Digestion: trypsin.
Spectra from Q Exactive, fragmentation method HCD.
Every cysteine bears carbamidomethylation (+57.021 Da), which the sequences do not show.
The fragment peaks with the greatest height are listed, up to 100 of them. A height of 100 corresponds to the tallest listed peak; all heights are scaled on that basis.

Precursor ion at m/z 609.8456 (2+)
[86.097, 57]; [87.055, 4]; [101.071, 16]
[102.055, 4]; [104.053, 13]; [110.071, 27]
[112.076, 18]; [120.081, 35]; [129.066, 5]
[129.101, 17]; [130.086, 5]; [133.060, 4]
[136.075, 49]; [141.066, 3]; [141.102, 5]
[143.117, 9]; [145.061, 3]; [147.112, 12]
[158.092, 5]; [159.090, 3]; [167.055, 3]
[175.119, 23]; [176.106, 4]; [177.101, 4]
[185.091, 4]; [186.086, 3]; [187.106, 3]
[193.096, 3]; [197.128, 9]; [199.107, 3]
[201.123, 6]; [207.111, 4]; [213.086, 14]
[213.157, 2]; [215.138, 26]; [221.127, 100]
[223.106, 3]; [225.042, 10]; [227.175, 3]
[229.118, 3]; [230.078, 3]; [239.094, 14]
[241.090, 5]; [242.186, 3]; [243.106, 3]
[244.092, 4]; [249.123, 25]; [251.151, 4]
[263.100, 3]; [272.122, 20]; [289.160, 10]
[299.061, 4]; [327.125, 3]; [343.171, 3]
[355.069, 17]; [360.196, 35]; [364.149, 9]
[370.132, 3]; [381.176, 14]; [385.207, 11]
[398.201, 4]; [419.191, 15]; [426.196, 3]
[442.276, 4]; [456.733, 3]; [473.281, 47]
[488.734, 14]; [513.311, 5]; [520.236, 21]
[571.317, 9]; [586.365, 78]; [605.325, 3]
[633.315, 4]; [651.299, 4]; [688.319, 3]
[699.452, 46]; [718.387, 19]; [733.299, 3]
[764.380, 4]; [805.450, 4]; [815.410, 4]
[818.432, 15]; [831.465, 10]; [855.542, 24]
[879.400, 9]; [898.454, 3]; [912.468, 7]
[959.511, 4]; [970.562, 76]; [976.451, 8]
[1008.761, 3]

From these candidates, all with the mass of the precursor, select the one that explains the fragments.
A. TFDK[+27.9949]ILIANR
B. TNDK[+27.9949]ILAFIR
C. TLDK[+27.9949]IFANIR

Candidate A.

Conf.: 0.90
What each peak is: 86.097 immonium L/I | 87.055 immonium N | 120.081 immonium F | 158.092 y1-NH3 | 175.119 y1 | 186.086 internal AN | 221.127 a2 | 227.175 internal IL | 249.123 b2 | 263.100 internal FD | 272.122 internal DK[+27.9949] | 289.160 y2 | 343.171 y3-NH3 | 360.196 y3 | 364.149 b3 | 385.207 internal DK[+27.9949]I | 419.191 internal FDK[+27.9949] | 473.281 y4 | 520.236 b4 | 586.365 y5 | 605.325 a5 | 633.315 b5 | 699.452 y6 | 855.542 y7 | 970.562 y8